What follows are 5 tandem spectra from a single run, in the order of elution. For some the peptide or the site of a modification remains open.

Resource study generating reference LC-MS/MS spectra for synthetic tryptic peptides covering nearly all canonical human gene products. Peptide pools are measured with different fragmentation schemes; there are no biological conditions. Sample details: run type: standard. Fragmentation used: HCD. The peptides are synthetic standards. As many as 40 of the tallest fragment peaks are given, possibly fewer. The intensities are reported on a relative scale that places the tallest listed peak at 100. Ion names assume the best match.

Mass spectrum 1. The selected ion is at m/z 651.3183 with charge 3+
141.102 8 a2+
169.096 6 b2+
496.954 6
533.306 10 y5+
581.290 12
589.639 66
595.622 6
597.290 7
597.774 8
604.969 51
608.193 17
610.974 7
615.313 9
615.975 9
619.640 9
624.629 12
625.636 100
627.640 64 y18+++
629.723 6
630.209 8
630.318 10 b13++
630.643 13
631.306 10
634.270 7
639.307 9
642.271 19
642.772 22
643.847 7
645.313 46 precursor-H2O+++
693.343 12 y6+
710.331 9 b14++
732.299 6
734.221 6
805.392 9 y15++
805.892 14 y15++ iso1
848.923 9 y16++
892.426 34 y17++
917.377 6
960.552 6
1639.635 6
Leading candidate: APSSPRPPGSTSHC(cam)GISTR (0.90)

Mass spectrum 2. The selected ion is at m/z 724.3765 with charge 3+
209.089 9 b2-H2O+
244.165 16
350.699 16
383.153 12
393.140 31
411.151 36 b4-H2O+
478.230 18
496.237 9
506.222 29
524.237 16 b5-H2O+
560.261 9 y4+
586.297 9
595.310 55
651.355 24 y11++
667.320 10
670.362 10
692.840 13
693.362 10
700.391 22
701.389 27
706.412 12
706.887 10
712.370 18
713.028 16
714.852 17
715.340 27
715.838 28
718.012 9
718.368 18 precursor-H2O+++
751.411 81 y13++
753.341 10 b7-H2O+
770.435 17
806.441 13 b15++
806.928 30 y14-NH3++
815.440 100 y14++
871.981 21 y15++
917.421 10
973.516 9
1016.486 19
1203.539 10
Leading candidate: EPDSLQTVNISVISKPQC(cam)R (0.90)

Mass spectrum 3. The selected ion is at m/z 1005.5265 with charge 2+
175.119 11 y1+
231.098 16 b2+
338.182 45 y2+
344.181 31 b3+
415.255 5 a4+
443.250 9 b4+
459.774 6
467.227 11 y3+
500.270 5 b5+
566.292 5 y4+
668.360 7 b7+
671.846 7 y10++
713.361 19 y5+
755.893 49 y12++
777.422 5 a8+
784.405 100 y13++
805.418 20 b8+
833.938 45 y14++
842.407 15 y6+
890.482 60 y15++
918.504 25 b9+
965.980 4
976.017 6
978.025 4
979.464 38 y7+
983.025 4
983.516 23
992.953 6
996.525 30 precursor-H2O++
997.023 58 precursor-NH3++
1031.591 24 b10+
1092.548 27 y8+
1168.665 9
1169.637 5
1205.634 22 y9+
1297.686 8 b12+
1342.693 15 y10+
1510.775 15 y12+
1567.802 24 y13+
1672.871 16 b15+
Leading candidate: TELVGPAHLIHEFVEYR (0.99)

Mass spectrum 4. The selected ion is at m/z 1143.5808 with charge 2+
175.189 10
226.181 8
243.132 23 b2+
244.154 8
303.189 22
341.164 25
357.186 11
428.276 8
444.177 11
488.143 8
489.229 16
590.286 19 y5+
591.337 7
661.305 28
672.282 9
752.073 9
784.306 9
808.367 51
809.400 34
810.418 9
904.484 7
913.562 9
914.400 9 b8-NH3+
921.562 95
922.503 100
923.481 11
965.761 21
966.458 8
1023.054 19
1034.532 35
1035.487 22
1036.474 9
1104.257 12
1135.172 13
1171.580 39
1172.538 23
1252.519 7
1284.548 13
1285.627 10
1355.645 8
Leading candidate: IENSPQDFALHIIFATGEQR (0.60) or other (0.40)

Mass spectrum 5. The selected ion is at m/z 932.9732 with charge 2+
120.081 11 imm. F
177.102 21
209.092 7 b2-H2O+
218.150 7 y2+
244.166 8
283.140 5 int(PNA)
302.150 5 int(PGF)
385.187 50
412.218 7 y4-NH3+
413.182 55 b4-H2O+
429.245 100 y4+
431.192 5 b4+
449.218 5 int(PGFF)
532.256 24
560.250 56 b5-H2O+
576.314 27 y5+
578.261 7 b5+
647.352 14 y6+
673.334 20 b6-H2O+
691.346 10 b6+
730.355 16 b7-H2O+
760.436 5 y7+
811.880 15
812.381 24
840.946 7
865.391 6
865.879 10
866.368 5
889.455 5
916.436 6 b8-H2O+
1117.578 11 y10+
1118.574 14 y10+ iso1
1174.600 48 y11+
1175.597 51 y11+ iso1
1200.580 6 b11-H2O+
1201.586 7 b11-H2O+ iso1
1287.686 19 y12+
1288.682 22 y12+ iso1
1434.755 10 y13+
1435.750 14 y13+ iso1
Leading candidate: EPGFFLGWGNLAFPNAK (0.99)